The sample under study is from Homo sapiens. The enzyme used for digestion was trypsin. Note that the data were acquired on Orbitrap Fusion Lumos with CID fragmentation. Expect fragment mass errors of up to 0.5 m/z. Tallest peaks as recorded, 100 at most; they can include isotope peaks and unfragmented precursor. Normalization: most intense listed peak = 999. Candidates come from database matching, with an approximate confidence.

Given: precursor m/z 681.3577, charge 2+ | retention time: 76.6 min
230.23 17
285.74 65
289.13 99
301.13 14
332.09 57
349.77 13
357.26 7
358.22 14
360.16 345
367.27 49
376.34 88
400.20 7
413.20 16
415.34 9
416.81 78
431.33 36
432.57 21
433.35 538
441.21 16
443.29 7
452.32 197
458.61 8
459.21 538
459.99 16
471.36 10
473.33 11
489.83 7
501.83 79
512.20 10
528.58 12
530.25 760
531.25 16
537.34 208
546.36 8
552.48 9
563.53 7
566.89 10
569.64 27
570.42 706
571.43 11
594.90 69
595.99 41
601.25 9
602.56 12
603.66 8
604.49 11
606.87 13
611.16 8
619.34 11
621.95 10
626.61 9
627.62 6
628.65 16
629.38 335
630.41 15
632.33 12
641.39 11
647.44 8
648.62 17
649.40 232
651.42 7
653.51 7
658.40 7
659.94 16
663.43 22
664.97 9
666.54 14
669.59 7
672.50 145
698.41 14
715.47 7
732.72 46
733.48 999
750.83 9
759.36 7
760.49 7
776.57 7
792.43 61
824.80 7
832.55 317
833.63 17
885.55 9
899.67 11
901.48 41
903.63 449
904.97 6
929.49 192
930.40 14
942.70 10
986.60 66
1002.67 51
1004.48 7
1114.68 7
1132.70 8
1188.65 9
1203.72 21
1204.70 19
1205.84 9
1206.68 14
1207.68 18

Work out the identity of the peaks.
y1 376.34
y2 433.35
y3 570.42
y4 733.48
y5 832.55
y5++ 416.81
y6 903.63
y6++ 452.32
y7 1002.67
y7++ 501.83
y8++ 537.34
y9++ 594.90
b2 289.13
b3 360.16
b4 459.21
b5 530.25
b6 629.38
b7 792.43
b8 929.49
b9 986.60
a3 332.09
a4 431.33
a8 901.48
prec-H2O++ 672.50
b5 isotope 531.25
y3 isotope 571.43
b6 isotope 630.41
y5 isotope 833.63
b8 isotope 930.40

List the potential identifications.
(+42.01)-MDAVAVYHGK(+229.16) (confidence 99%)

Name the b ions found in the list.
b2, b3, b4, b5, b6, b7, b8 and b9.